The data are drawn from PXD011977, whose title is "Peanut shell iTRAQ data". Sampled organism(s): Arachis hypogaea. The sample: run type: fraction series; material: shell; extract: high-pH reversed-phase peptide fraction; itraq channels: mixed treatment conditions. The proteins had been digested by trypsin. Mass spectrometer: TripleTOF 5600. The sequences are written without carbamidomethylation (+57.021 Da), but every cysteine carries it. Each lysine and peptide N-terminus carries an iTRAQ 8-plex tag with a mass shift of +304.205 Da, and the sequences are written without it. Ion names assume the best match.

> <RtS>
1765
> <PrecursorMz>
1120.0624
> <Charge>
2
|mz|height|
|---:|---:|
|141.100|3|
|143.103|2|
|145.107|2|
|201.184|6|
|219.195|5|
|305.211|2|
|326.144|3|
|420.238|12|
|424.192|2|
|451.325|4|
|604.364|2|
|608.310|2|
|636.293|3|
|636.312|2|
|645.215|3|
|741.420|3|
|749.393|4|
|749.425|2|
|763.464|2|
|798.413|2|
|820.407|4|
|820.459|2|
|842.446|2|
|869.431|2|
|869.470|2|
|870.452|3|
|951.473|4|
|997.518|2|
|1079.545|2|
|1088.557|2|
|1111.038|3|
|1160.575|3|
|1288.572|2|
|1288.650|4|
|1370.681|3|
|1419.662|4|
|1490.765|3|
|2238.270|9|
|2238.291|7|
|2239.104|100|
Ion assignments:
y8: 997.518
y9: 1160.575
y11: 1288.650
y12: 1419.662
b1: 420.238
b3: 636.312
b4: 749.393
b6: 951.473
b8: 1079.545
b10: 1370.681
a3: 608.310
precursor-H2O^2+: 1111.038
precursor: 2239.104
intact tag: 305.211
Suggested sequence: DSEIAMGAYQPYYLSAR
Confidence: 0.99
Alternatives: none close
Modified residues: only the fixed ones
Molecular formula: C93[13C]7H151N24[15N]O31S
Precursor mass error: +7.5 ppm
Intensity explained: 64%
Bonds covered: 8 of 16
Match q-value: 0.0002
Order not fixed by the main ion series: S2-E3, G7-A8, P11-R17